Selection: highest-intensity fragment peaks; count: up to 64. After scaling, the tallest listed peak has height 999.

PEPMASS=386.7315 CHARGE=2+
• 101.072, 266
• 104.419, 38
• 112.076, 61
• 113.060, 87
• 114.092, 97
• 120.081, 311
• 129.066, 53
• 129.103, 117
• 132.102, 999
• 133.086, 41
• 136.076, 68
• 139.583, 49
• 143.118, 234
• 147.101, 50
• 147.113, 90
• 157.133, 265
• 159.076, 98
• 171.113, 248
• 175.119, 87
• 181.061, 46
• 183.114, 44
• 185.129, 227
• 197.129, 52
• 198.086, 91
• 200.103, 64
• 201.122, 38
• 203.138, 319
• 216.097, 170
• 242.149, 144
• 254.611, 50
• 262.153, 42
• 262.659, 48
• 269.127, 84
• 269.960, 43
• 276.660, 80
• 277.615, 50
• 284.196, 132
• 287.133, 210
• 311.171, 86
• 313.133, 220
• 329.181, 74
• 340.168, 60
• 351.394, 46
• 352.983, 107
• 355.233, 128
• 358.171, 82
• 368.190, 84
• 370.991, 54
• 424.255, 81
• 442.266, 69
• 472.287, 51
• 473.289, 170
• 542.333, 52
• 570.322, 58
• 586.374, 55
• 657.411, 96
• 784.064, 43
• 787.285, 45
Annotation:
ion	m/z
y1 +L	132.10
y2 +A	203.14
b2 +IG	171.11
b3 +I	284.20
b4 +A	355.23
b5 +S	442.27
b6 +Q	570.32
y1-H2O	114.09
y2-H2O	185.13
b5-H2O	424.26
a2	143.12
internal GIA	242.15
internal ASQ	287.13
internal GIAS	329.18
internal ASQA	358.17
immonium Q	101.07
Best candidate: IGIASQAL (99%)
PTMs: none
Explained intensity: 49%
From protein: Short-chain specific acyl-CoA dehydrogenase, mitochondrial (ACADS, P16219)
Location: 273-280
Cleavage: one end was not made by the enzyme

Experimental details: The digesting enzyme was trypsin. Tandem mass spectra were obtained on Q Exactive HF by means of HCD fragmentation.